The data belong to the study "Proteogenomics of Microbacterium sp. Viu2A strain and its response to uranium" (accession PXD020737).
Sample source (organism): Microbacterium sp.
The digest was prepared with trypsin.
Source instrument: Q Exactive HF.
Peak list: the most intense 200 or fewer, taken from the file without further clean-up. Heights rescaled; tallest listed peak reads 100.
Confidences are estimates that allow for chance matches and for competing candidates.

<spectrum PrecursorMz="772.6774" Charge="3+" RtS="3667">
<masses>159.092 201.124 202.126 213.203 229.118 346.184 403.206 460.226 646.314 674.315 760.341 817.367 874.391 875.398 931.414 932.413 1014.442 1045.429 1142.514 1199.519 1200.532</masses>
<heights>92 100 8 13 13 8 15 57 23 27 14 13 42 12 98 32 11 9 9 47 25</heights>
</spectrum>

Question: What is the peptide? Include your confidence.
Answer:
1. DIDSSRPQDQGWGGGGGWGGGGGR [0.99]

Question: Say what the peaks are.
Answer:
* 159.09 = immonium W
* 201.12 = a_2
* 202.13 = a_2 13C
* 229.12 = b_2
* 346.18 = y_4
* 403.21 = y_5
* 460.23 = y_6
* 646.31 = y_7
* 674.32 = b_6
* 760.34 = y_9
* 817.37 = y_10
* 874.39 = y_11
* 875.40 = y_11 13C
* 931.41 = y_12
* 932.41 = y_12 13C
* 1014.44 = b_9
* 1142.51 = b_10
* 1199.52 = b_11
* 1200.53 = b_11 13C

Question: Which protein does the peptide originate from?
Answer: Uncharacterized protein (NMQ05_11275, A0ACD4B225, Microbacterium maritypicum), residues 392 to 415.

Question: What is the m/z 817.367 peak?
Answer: The signal at m/z 817.367 is annotated y_10: the last 10 residues (GGGWGGGGGR), charge 1+.

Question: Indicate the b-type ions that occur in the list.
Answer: b2, b6, b9, b10 and b11.

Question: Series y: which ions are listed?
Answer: y4, y5, y6, y7, y9, y10, y11 and y12.